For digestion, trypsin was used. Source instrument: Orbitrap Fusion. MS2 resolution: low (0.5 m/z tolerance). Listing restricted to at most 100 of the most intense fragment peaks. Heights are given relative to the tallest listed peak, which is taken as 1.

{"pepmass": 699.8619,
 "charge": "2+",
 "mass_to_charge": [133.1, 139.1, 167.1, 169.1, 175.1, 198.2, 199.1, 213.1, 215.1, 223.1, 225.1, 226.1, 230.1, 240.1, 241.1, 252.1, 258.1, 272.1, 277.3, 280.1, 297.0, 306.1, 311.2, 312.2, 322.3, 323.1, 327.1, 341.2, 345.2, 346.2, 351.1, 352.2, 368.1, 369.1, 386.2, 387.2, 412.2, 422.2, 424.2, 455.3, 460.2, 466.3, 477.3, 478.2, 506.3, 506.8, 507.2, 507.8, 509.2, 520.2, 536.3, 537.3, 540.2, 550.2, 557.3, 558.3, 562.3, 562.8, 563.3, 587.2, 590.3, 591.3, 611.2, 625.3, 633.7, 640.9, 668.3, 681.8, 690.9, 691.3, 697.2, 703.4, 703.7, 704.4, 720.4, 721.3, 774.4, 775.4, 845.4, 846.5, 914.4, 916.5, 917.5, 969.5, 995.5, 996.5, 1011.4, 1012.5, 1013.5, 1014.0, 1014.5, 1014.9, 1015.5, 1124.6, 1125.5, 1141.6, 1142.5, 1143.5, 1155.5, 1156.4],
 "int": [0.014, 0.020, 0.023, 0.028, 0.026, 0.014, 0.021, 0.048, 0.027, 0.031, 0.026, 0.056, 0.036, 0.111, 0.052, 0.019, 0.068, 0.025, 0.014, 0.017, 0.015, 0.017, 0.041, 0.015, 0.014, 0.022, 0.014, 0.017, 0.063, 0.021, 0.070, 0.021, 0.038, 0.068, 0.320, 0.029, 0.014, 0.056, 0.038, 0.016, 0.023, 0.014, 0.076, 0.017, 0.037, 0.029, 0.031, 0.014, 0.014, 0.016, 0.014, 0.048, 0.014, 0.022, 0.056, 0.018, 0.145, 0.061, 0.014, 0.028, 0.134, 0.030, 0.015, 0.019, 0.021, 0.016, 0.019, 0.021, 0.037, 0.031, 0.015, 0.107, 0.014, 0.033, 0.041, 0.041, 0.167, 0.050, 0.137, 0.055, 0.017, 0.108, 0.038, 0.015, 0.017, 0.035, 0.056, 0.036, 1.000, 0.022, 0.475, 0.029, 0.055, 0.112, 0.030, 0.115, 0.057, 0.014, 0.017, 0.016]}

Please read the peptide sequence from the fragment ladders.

Precursor m/z = 699.8619, charge = 2+, neutral mass = 1397.709 Da.

y series read C-terminus first; origin at water plus a proton (19.018):
y1 175.1: +156.1 = R
y ion 477.3: +302.2 = an unread stretch
y ion 590.3: +113.0 = L/I
y ion 703.4: +113.1 = L/I
y ion 774.4: +71.0 = A
y ion 845.4: +71.0 = A
y ion 916.5: +71.1 = A
y ion 1013.5: +97.0 = P
y ion 1141.6: +128.1 = K/Q
From: last y ion; to: whole peptide (MH+); difference: 257.1 = a gap that could be A + W, or C(+57.02) + P, or E + K/Q, or R + T

b ladder, read from the N-terminal end, beginning with a proton (1.007):
b2 258.1: +257.1 = a gap that could be A + W, or C(+57.02) + P, or E + K/Q, or R + T
b3 386.2: +128.1 = K/Q

Partial sequence: <gap 257.1>(K/Q)PAAALL<gap 302.2>R. Leu and Ile weigh the same, so both are written L.

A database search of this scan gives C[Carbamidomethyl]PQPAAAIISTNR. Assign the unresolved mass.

257.1 Da is C[Carbamidomethyl]P, whose residues add up to 257.083.
302.2 Da is STN, whose residues add up to 302.123.
Total: 1397.709 Da calculated, 1397.709 Da from the precursor.

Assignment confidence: 99%
Assignments: y10 (1013.5) | b3 (386.2) | y7 (774.4) | y11-H2O^2+ (562.3) | y8 (845.4) | y5 (590.3) | y11 (1141.6) | y11-NH3 (1124.6) | b2-H2O (240.1) | y9 (916.5) | y6 (703.4) | y4 (477.3) | b2 (258.1) | b3-NH3 (369.1) | y11 isotope (1142.5) | y8 isotope (846.5) | y7 isotope (775.4) | b5-NH3 (537.3) | y9 isotope (917.5) | b3-H2O (368.1) | precursor-H2O^2+ (690.9) | a2 (230.1) | y10-NH3 (996.5) | y11-NH3 isotope (1125.5) | y5 isotope (591.3) | b3 isotope (387.2) | y1 (175.1) | y2-NH3 (272.1) | y4-NH3 (460.2) | y4 isotope (478.2)